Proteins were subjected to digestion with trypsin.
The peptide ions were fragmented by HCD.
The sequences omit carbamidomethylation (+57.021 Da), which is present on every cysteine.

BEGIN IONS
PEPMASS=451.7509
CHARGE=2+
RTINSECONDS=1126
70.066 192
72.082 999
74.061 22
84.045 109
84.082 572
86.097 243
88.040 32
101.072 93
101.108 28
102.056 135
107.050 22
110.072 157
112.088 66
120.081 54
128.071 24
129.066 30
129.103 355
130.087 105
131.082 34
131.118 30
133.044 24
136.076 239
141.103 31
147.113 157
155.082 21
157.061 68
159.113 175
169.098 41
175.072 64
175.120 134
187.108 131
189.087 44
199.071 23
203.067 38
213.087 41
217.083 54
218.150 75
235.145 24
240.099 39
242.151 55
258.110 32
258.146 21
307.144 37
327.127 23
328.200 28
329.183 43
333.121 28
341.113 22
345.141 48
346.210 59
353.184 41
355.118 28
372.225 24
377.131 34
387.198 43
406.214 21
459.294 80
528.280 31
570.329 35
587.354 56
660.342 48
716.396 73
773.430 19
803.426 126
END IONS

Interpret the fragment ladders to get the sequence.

Precursor (2+) at m/z 451.7509: neutral mass 901.487 Da.

In the y series, reading runs from the C-terminus and begins at water plus a proton (19.018):
y1 147.113: +128.095 = K
y2 218.150: +71.037 = A
y3 346.210: +128.060 = Q
y4 459.294: +113.084 = L/I
y5 587.354: +128.060 = Q
y6 716.396: +129.042 = E
y7 803.426: +87.030 = S
MH+ exceeds the last y ion by 99.07, corresponding to V

For the matched peptide, VSEQLQAK, the calculated mass is 901.487 Da. Caveat: nothing in these steps tells L from I.

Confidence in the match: almost certain
Interpreted peaks: 147.11 (y1+ +K), 218.15 (y2+ +A), 346.21 (y3+ +Q), 459.29 (y4+ +L), 587.35 (y5+ +Q), 716.40 (y6+ +E), 803.43 (y7+ +S), 187.11 (b2+ +VS), 129.10 (y1-H2O+), 130.09 (y1-NH3+), 328.20 (y3-H2O+), 329.18 (y3-NH3+), 570.33 (y5-NH3+), 169.10 (b2-H2O+), 159.11 (a2+), 189.09 (int(SE-CO)), 199.07 (int(SE-H2O)), 217.08 (int(SE)), 240.10 (int(EQ-H2O)), 242.15 (int(QL)), 258.11 (int(EQ)), 345.14 (int(SEQ)), 72.08 (Imm-V), 84.05 (Imm-E-H2O), 84.08 (Imm-K-NH3), 86.10 (Imm-L/I), 101.07 (Imm-Q), 101.11 (Imm-K), 102.06 (Imm-E)